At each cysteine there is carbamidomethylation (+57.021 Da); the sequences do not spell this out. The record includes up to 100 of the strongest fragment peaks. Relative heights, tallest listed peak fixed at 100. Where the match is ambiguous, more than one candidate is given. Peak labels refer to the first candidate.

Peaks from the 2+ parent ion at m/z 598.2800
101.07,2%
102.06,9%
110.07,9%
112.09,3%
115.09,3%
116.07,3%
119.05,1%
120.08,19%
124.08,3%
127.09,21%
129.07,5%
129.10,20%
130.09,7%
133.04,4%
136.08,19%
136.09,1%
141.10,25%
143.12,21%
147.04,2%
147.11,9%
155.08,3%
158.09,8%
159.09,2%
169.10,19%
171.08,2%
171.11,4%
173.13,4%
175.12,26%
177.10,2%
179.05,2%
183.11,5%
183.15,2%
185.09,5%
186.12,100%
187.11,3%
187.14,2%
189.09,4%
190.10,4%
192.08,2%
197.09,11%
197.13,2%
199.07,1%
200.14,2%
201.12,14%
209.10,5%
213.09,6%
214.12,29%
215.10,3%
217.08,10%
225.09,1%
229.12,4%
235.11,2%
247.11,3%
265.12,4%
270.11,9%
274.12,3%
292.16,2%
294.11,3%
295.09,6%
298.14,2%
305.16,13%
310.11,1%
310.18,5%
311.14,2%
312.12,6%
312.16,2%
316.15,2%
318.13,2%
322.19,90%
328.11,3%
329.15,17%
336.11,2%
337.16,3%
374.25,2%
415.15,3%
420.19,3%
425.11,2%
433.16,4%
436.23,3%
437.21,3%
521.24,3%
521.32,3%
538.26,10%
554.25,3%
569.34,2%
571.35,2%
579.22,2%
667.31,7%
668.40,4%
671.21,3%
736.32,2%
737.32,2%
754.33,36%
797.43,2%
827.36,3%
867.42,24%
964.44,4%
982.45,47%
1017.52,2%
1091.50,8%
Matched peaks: 102.06 [immonium E]; 112.09 [immonium R-NH3]; 120.08 [immonium F]; 158.09 [y1-NH3]; 173.13 [internal-IS-CO]; 175.12 [y1]; 183.11 [internal-IS-H2O]; 186.12 [a2]; 187.11 [internal-VD-CO]; 189.09 [internal-SE-CO]; 197.09 [b2-NH3]; 199.07 [internal-SE-H2O]; 201.12 [internal-IS]; 214.12 [b2]; 215.10 [internal-VD]; 217.08 [internal-SE]; 229.12 [internal-DI]; 298.14 [internal-DIS-H2O]; 305.16 [y2-NH3]; 311.14 [b3-H2O]; 312.12 [b3-NH3]; 316.15 [internal-DIS]; 318.13 [internal-SET]; 322.19 [y2]; 329.15 [b3]; 420.19 [y3-NH3]; 433.16 [internal-SETD]; 437.21 [y3]; 521.24 [y4-NH3]; 538.26 [y4]; 667.31 [y5]; 736.32 [y6-H2O]; 754.33 [y6]; 867.42 [y7]; 964.44 [y8-H2O]; 982.45 [y8]
ID: NVDISETDFR [0.90]
Precursor error: -5.2 ppm | Source protein: Thrombospondin-1 (THBS1, P07996)

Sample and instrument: Sample origin: Homo sapiens. Sample details: material: cell culture supernatant; extract: secreted protein fraction; treatment: interleukin 1-beta; method: data-dependent LC-MS/MS, Q Exactive, label-free. Fragmentation by HCD.